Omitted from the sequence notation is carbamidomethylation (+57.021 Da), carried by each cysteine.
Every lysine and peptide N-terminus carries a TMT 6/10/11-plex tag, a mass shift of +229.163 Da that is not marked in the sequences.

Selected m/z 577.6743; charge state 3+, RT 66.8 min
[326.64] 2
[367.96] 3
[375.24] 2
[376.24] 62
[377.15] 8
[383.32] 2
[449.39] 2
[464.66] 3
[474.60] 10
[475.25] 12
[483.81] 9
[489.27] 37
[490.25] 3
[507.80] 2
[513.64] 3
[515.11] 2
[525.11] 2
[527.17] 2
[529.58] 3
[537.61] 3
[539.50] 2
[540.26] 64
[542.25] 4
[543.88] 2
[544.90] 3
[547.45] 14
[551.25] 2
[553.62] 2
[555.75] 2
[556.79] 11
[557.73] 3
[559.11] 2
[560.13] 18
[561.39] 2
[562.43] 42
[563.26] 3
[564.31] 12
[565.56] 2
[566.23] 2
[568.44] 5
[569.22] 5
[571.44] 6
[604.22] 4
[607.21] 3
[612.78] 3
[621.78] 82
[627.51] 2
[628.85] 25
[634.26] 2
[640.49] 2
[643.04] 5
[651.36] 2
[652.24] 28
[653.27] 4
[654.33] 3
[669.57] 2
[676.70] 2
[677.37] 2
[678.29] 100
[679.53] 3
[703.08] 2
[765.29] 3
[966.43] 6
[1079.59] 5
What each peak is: y1+ at 376.24; y2+ at 489.27; y3+ at 652.24; y3++ at 326.64; b7+ at 966.43; b7++ at 483.81; b8+ at 1079.59; b8++ at 540.26; b9++ at 621.78; b10++ at 678.29; b7-H2O++ at 474.60; y1+ iso1 at 377.15; y2+ iso1 at 490.25; y3+ iso1 at 653.27
Sequence: TLSQGSYLYLK (99%)
Chemical formula: C75[13C]8H133N15[15N]2O22
Monoisotopic mass: 1730.0020 Da
Error: -0.5 ppm
Bonds covered: 4 of 10
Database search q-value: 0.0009
Protein: Protein TANC2 (Tanc2, A2A690)
Protein positions: 648-658
Precursor neutral mass: 1730.001 Da
Order not fixed by the main ion series: T1-Y7

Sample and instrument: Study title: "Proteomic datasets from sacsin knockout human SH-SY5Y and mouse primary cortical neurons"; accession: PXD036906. Sample origin: Mus musculus. The peptides result from digestion with trypsin. The experiment used CID for fragmentation. Fragments were measured at unit resolution, so match them within 0.5 m/z.